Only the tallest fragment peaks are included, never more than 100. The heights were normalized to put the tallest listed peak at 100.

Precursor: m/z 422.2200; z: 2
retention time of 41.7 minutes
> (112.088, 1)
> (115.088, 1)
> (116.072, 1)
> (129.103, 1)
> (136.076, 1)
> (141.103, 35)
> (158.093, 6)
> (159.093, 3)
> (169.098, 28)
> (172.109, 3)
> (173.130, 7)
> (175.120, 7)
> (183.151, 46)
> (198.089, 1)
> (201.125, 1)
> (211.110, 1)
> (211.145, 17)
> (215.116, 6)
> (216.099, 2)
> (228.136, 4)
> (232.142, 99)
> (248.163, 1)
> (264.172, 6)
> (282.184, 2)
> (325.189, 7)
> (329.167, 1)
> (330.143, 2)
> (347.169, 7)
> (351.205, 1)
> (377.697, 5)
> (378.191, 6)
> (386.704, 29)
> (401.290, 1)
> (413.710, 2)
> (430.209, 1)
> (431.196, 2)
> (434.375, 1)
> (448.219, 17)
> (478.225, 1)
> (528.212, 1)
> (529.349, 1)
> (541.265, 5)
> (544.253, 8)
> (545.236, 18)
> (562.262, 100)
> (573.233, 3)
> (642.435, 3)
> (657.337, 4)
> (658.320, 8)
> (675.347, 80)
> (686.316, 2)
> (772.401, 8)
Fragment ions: imm. R-NH3 (112.088), a2+ (141.103), y1-NH3+ (158.093), b2+ (169.098), y1+ (175.120), internal-PL-CO (183.151), internal-PL (211.145), y2-NH3+ (215.116), y4-NH3++ (216.099), internal-LN (228.136), y2+ (232.142), b3-H2O+ (264.172), b3+ (282.184), internal-PLN (325.189), y3-NH3+ (330.143), y3+ (347.169), y7-H2O++ (377.697), y7-NH3++ (378.191), y7++ (386.704), p-NH3++ (413.710), y4-H2O+ (430.209), y4-NH3+ (431.196), y4+ (448.219), internal-PLNTD (541.265), y5-H2O+ (544.253), y5-NH3+ (545.236), y5+ (562.262), y6-H2O+ (657.337), y6-NH3+ (658.320), y6+ (675.347), y7+ (772.401)
Suggested sequence: APLNTDGR (0.90)
Calculated monoisotopic mass: 842.4246 Da | Precursor mass error: +1.0 ppm | Cleavages seen: 7 of 7 | Precursor neutral mass: 842.425 Da | Residues the ladder does not order: none

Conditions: Derived from Homo sapiens. The fragmentation method was HCD.